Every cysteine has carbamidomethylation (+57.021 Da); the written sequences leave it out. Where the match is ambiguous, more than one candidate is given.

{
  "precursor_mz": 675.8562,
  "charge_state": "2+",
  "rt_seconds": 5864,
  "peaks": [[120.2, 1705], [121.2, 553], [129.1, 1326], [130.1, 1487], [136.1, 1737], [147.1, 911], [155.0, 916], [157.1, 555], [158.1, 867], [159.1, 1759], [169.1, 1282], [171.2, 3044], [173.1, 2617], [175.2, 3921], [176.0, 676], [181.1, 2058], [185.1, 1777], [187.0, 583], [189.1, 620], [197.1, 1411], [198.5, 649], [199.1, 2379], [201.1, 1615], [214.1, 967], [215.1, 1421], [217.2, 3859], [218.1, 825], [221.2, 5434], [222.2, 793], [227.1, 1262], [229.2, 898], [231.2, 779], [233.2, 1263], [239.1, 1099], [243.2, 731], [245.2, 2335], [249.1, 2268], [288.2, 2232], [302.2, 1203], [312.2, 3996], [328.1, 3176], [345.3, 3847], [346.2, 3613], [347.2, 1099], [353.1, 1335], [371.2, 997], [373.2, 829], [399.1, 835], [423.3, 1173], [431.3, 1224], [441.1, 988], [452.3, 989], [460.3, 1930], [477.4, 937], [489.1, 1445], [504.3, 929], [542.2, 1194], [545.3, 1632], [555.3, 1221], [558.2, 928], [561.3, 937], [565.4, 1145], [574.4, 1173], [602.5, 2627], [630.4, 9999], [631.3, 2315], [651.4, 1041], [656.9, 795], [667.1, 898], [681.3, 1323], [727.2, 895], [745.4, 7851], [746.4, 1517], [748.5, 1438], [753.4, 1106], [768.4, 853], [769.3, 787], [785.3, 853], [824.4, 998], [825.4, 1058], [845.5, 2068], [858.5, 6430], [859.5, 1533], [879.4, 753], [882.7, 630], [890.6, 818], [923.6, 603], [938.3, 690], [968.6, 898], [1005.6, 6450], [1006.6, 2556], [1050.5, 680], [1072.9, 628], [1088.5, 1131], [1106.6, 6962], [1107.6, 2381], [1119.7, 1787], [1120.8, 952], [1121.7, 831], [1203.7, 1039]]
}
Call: FPTFLDGIDAVR (prob. 99%)
Chemical formula: C63H95N15O18
Matched intensity: 42%
Backbone bonds with an ion: 9 of 11
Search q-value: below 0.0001
From protein: Putative pterin-4-alpha-carbinolamine dehydratase (MSMEG_5150, A0R2K7)
Residues: 32-43
Observed mass: 1349.698 Da
Order not shown by the fragments: G7-I8, A10-V11
Identified fragments: y1-H2O = 157.1, y1 = 175.2, a2 = 217.2, b2-H2O = 227.1, b2 = 245.2, b3-H2O = 328.1, y3 = 345.3, y7^2 = 373.2, y4 = 460.3, y5-H2O = 555.3, y11^2 = 602.5, y6 = 630.4, y6 iso1 = 631.3, precursor-H2O^2 = 667.1, y7 = 745.4, y7 iso1 = 746.4, y8 = 858.5, y8 iso1 = 859.5, y9 = 1005.6, y10 = 1106.6, y10 iso1 = 1107.6, y11 = 1203.7

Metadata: The biological material was derived from Mycolicibacterium smegmatis. Cells grown in 7H9 to OD600 0.8, lysed by lysozyme, bead-beating and sonication; proteins run briefly on SDS-PAGE, in-gel trypsin digestion; nanoLC on Orbitrap Fusion, HCD, label-free. Protein cleavage by trypsin. Acquisition instrument: Orbitrap Fusion. Fragments were measured at unit resolution, so match them within 0.5 m/z.